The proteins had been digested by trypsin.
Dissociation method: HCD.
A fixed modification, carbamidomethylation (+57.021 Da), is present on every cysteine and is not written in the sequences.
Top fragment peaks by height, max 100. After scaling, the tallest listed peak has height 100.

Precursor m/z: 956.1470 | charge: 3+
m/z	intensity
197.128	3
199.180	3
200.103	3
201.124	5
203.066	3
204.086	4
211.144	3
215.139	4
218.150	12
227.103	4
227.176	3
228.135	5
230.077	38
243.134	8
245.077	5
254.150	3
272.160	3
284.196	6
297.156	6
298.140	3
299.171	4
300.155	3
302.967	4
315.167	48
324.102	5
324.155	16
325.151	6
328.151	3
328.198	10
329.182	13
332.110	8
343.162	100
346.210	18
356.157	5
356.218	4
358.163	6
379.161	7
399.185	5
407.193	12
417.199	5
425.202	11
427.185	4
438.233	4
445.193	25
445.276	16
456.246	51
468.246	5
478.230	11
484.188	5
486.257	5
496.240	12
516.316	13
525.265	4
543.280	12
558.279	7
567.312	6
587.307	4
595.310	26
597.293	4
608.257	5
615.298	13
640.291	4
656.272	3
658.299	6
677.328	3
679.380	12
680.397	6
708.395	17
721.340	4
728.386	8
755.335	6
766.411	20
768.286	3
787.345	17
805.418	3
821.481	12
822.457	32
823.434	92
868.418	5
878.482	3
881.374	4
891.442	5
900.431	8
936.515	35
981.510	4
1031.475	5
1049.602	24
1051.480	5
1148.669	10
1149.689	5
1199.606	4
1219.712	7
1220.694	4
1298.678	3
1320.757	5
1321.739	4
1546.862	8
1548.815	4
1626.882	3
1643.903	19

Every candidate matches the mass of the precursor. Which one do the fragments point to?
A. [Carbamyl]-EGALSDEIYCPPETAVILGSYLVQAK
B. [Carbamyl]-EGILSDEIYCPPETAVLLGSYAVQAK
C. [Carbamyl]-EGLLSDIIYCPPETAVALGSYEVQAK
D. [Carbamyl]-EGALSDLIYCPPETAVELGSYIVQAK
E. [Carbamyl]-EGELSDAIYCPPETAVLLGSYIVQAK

Selected: B, [Carbamyl]-EGILSDEIYCPPETAVLLGSYAVQAK. Matched b and y ions stand at 4 for A, 22 for B, 8 for C, 4 for D and 4 for E.

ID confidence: confident, 99%
Identified fragments: {"199.180": "IL-CO internal", "200.103": "QA internal", "201.124": "y2-NH3+", "203.066": "SD internal", "215.139": "EI-CO internal", "218.150": "y2+", "227.103": "PE internal", "227.176": "IL internal", "228.135": "VQ internal", "230.077": "b2+", "243.134": "EI internal", "245.077": "DE internal", "254.150": "TAV-H2O internal", "272.160": "TAV internal", "284.196": "GIL internal", "299.171": "AVQ internal", "315.167": "a3+", "324.102": "YC internal", "324.155": "PPE internal", "325.151": "b3-H2O+", "328.151": "PET internal", "328.198": "y3-H2O+", "329.182": "y3-NH3+", "332.110": "SDE internal", "343.162": "b3+", "346.210": "y3+", "358.163": "DEI internal", "379.161": "GSYA internal", "399.185": "PETA internal", "425.202": "PPET internal", "438.233": "b4-H2O+", "445.193": "LSDE internal", "445.276": "y4+", "456.246": "b4+", "484.188": "CPPE internal", "496.240": "PPETA internal", "516.316": "y5+", "525.265": "b5-H2O+", "543.280": "b5+", "595.310": "PPETAV internal", "640.291": "b6-H2O+", "658.299": "b6+", "679.380": "y6+", "766.411": "y7+", "787.345": "b7+", "805.418": "y8-H2O+", "822.457": "y16++", "823.434": "y8+", "900.431": "b8+", "936.515": "y9+", "1049.602": "y10+", "1148.669": "y11+", "1219.712": "y12+", "1320.757": "y13+", "1546.862": "y15+", "1626.882": "y16-NH3+", "1643.903": "y16+"}